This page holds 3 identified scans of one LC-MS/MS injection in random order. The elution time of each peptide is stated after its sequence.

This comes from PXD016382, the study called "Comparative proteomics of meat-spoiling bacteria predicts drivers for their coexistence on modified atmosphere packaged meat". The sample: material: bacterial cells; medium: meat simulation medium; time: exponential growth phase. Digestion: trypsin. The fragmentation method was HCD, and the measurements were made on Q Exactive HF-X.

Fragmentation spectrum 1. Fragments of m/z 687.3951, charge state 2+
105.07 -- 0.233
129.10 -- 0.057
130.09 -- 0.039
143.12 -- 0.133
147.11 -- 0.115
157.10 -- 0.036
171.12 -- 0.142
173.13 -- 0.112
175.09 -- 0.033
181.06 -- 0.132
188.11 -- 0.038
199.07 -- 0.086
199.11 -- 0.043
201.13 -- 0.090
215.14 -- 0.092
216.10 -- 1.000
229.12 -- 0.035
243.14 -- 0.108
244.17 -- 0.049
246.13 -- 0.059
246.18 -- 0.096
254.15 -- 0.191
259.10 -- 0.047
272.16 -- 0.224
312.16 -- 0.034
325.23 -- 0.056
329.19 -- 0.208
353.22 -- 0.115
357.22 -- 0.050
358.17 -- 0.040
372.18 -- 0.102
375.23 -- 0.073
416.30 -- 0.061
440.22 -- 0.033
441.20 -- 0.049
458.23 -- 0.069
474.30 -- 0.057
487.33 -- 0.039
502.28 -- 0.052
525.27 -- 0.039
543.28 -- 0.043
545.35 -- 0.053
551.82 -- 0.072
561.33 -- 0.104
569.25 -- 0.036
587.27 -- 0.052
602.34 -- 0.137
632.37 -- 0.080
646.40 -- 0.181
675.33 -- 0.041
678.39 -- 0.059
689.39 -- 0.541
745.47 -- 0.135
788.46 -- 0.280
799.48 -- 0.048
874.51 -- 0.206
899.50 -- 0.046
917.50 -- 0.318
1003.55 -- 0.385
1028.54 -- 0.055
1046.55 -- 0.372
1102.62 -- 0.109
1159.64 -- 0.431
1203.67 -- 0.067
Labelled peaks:
147.11,y1
416.30,y3
545.35,y4
646.40,y5
745.47,y6
874.51,y7
1003.55,y8
502.28,y8^2
1102.62,y9
551.82,y9^2
1203.67,y10
602.34,y10^2
171.12,b2
272.16,b3
129.10,y1-H2O
130.09,y1-NH3
254.15,b3-H2O
353.22,b4-H2O
143.12,a2
244.17,a3
678.39,p-H2O^2
358.17,VEE internal
Top candidate: GLTVEEVTELRK
ID confidence: 0.99
Retention time: 43.6 min

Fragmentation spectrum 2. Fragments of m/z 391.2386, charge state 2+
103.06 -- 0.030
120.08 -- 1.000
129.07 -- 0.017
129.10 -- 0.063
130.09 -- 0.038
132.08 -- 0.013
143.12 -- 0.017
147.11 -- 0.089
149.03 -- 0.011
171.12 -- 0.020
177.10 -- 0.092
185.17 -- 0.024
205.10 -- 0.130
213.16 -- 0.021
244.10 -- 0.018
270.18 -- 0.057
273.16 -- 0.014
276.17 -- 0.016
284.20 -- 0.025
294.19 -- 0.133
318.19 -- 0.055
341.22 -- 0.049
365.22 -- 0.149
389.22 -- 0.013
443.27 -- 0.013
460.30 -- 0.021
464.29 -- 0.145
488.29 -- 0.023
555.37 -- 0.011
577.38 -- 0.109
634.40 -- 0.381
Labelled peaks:
147.11,y1
294.19,y2
365.22,y3
464.29,y4
577.38,y5
634.40,y6
205.10,b2
318.19,b3
488.29,b5
129.10,y1-H2O
130.09,y1-NH3
276.17,y2-H2O
177.10,a2
460.30,a5
143.12,GL-CO internal
171.12,GL internal
185.17,LV-CO internal
213.16,LV internal
270.18,GLV internal
284.20,LVA internal
341.22,GLVA internal
120.08,immonium F
Top candidate: FGLVAFK
ID confidence: 0.99
Retention time: 51.7 min

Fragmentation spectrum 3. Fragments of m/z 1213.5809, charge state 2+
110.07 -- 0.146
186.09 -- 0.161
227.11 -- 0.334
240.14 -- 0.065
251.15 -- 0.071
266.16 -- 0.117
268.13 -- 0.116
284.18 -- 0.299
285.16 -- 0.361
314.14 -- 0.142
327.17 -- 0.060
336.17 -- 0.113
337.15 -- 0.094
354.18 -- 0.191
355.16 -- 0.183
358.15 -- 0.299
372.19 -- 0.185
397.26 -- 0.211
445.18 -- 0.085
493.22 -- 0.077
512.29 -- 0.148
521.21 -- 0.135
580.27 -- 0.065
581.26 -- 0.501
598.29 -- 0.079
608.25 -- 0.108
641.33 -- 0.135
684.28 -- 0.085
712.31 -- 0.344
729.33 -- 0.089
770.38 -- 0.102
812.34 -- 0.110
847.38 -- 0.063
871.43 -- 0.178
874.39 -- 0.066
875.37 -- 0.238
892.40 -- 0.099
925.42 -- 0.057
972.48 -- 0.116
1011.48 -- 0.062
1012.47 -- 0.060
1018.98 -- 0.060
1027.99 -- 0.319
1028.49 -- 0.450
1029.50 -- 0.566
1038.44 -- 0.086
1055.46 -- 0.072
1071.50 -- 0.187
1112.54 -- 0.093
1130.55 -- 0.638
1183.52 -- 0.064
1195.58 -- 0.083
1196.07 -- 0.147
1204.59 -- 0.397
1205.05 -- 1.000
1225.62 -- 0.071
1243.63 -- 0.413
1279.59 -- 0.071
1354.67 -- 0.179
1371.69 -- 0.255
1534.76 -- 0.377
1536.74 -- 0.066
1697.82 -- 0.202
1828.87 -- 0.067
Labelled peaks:
284.18,y2
397.26,y3
512.29,y4
641.33,y5
770.38,y6
871.43,y7
972.48,y8
1029.50,y9
1130.55,y10
1243.63,y11
1371.69,y12
1534.76,y13
1697.82,y14
1828.87,y15
1027.99,y17^2
1071.50,y18^2
186.09,b2
285.16,b3
372.19,b4
598.29,b6
729.33,b7
892.40,b8
1055.46,b9
1183.52,b10
266.16,y2-H2O
1011.48,y9-H2O
1012.47,y9-NH3
1112.54,y10-H2O
1225.62,y11-H2O
1354.67,y12-NH3
1018.98,y17-H2O^2
268.13,b3-NH3
354.18,b4-H2O
355.16,b4-NH3
581.26,b6-NH3
712.31,b7-NH3
874.39,b8-H2O
875.37,b8-NH3
1038.44,b9-NH3
1279.59,b11-NH3
1205.05,p-NH3^2
227.11,PE internal
251.15,LH internal
314.14,SPE internal
358.15,PEM internal
445.18,SPEM internal
521.21,PEMY internal
684.28,PEMYY internal
812.34,PEMYYQ internal
110.07,immonium H
1028.49,y17^2 13C
Top candidate: QGVSPEMYYQLTGTTEEDLHK
ID confidence: 0.99
Retention time: 50.7 min